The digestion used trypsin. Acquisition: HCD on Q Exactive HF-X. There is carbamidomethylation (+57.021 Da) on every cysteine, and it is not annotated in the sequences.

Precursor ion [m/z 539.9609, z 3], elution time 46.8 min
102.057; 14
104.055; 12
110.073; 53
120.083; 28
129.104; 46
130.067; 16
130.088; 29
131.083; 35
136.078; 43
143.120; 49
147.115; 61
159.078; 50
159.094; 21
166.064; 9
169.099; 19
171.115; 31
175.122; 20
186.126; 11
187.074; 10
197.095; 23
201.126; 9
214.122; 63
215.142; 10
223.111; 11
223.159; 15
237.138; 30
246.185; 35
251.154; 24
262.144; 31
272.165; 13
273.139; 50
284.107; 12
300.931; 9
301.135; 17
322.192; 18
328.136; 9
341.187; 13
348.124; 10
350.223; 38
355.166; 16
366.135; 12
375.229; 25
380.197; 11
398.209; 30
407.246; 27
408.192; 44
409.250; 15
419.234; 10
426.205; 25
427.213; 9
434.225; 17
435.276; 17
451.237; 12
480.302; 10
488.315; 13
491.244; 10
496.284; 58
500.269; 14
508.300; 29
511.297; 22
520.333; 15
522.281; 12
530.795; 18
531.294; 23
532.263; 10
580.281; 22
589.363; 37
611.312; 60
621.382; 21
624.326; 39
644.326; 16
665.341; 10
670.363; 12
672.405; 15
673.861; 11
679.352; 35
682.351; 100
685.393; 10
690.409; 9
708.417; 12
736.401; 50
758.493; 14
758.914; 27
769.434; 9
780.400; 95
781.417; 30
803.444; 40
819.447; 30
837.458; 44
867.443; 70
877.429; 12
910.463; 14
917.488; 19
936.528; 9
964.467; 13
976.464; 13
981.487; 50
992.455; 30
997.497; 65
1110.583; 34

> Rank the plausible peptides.
TGLVHISEVADSYVK
Estimated confidence: 0.99

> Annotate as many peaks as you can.
147.115 [y1], 246.185 [y2], 409.250 [y3], 496.284 [y4], 611.312 [y5], 682.351 [y6], 781.417 [y7], 910.463 [y8], 997.497 [y9], 1110.583 [y10], 624.326 [y11++], 673.861 [y12++], 758.914 [y14++], 159.078 [b2], 272.165 [b3], 508.300 [b5], 621.382 [b6], 708.417 [b7], 837.458 [b8], 419.234 [b8++], 936.528 [b9], 129.104 [y1-H2O], 130.088 [y1-NH3], 665.341 [y12-NH3++], 690.409 [b7-H2O], 819.447 [b8-H2O], 131.083 [a2], 480.302 [a5], 348.124 [internal-DSY-H2O], 350.223 [internal-LVH], 366.135 [internal-DSY], 407.246 [internal-GLVH], 102.057 [imm. E], 110.073 [imm. H], 136.078 [imm. Y]
Likely also present: VNMM[+15.9949]TLLDK/2 at m/z 540.78, with 214.122 [b2], 262.144 [y2], 375.229 [y3], 488.315 [y4], 589.363 [y5], 736.401 [y6], 867.443 [y7], 981.487 [y8]